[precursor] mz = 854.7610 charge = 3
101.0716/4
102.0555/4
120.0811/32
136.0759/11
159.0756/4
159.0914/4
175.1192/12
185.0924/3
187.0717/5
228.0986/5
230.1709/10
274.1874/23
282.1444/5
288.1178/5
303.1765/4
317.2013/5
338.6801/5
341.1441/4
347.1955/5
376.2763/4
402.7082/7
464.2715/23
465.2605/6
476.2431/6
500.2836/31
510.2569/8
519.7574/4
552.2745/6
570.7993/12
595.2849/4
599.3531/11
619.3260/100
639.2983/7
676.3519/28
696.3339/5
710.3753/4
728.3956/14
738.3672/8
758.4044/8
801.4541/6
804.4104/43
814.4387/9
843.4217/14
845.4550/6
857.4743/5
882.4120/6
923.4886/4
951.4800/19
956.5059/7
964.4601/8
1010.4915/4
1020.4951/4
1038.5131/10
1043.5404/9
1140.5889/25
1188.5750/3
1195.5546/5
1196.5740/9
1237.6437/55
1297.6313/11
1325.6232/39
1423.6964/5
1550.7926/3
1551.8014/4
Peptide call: (+229.16)-SFPDQFSTGEPPSLDEVPEVR [firm, 99%]
PTMs: a TMT 6/10/11-plex tag on the N-terminus | Chemical formula: C111[13C]4H173N26[15N]O39 | Calculated mass: 2561.2489 Da | Intensity explained: 80% | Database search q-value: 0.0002 | Protein: Carboxypeptidase D (Cpd, Q9JHW1) | Residues: 219-239 | Taxon: Rattus norvegicus | Precursor neutral mass: 2561.261 Da | Order not fixed by the main ion series: P3-D4, P18-E19
Interpreted peaks:
| m/z | ion |
|---|---|
| 175.1192 | y1 +R |
| 274.1874 | y2 +V |
| 500.2836 | y4 +PE |
| 599.3531 | y5 +V |
| 728.3956 | y6 +E |
| 843.4217 | y7 +D |
| 956.5059 | y8 +L |
| 1043.5404 | y9 +S |
| 1140.5889 | y10 +P |
| 570.7993 | y10++ |
| 1237.6437 | y11 +P |
| 619.3260 | y11++ |
| 1423.6964 | y13 +GE |
| 317.2013 | b1 +(+229.16)-S |
| 464.2715 | b2 +F |
| 676.3519 | b4 +PD |
| 804.4104 | b5 +Q |
| 951.4800 | b6 +F |
| 1038.5131 | b7 +S |
| 1196.5740 | b9 +TG |
| 1325.6232 | b10 +E |
| 1020.4951 | b7-H2O |
| 923.4886 | a6 |
| 1297.6313 | a10 |
| 159.0756 | internal TG |
| 185.0924 | internal PS |
| 187.0717 | internal GE |
| 282.1444 | internal PPS |
| 288.1178 | internal TGE |
| 341.1441 | internal PDQ |
| 510.2569 | internal PPSLD |
| 639.2983 | internal PPSLDE |
| 101.0716 | immonium Q |
| 102.0555 | immonium E |
| 120.0811 | immonium F |
| 230.1709 | cleaved tag |

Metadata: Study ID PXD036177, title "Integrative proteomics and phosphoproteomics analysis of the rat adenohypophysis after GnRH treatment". Species of origin: Rattus norvegicus. Experimental condition: material: adenohypophysis; multiplexed conditions: negative control and GnRH (gonadorelin) treated. The digestion used trypsin. Spectra were acquired by HCD fragmentation; the instrument was Q Exactive HF.